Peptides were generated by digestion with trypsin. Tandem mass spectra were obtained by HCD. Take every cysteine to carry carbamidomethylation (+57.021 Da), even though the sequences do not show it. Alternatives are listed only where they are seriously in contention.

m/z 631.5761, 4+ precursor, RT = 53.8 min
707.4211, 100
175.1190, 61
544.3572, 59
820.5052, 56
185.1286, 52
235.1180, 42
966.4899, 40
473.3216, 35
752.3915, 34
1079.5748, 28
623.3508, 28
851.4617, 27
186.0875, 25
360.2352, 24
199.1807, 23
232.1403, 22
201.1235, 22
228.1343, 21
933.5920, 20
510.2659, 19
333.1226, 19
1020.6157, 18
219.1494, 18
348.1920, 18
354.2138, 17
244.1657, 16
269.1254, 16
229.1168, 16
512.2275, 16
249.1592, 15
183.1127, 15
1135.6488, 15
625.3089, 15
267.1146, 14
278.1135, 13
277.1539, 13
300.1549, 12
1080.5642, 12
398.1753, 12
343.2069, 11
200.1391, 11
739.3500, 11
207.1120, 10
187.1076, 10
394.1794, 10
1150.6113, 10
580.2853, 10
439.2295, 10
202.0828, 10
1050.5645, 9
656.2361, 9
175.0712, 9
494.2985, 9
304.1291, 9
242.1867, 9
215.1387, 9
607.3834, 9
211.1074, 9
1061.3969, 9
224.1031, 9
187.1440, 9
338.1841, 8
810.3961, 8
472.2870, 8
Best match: NAM(+15.99)FVPHYNLNAN(+0.98)SIIYALKGR, 45%; NAM(+15.99)FVPHYNLNAN(+0.98)SILYALKGR, 45%
Leucine and isoleucine cannot be told apart here.
Measured neutral mass: 2522.275 Da
Interpreted peaks under the best match: 175.1190 [y(1)], 186.0875 [b(2)], 232.1403 [y(2)], 269.1254 [b(3)-64], 333.1226 [b(3)], 343.2069 [y(3)-17], 348.1920 [int IYA], 354.2138 [y(6)^2+], 360.2352 [y(3)], 394.1794 [int M(+15.99)FV], 473.3216 [y(4)], 512.2275 [int PHYN], 544.3572 [y(5)], 625.3089 [int PHYNL], 707.4211 [y(6)], 739.3500 [int PHYNLN], 820.5052 [y(7)], 933.5920 [y(8)], 1020.6157 [y(9)], 1135.6488 [y(10)]